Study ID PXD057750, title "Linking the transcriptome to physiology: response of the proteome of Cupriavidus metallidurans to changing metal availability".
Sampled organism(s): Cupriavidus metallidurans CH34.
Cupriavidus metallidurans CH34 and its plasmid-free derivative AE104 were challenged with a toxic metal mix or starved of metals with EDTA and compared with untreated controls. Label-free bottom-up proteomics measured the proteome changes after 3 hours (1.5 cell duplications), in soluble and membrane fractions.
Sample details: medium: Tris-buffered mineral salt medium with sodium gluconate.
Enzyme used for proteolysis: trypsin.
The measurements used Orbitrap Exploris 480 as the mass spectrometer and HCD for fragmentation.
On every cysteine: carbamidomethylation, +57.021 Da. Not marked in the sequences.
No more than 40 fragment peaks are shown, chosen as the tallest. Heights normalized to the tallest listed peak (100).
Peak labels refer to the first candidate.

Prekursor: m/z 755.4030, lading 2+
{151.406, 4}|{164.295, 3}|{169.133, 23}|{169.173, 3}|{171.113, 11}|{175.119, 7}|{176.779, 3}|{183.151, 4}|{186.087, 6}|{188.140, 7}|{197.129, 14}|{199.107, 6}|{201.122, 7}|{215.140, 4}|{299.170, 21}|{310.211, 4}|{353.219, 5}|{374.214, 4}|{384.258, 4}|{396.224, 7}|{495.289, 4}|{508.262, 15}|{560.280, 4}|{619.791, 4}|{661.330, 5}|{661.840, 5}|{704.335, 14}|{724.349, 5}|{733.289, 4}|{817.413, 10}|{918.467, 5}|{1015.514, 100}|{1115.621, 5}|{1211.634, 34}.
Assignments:
1015.514: y10
1211.634: y12
169.133: internal PV-CO
299.170: b3
508.262: y10^2
197.129: internal PV
704.335: y7
171.113: b2
817.413: y8
396.224: b4
201.122: internal LS
175.119: y1
186.087: internal GQ
199.107: internal PT
918.467: y9
661.840: y13-NH3^2
374.214: y3
495.289: b5
215.140: internal TL
560.280: y5
Leading candidate: LGQPVPTLSGGEAQR
Confidence: 99%
Also possible: n/a
Mods: none; Molecular formula: C64H108N20O22; Backbone bonds with an ion: 10 of 14; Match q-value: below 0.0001; Taxon: Cupriavidus metallidurans; Stretches of unproven order: L1-G2, S9-G10, G11-E12, A13-Q14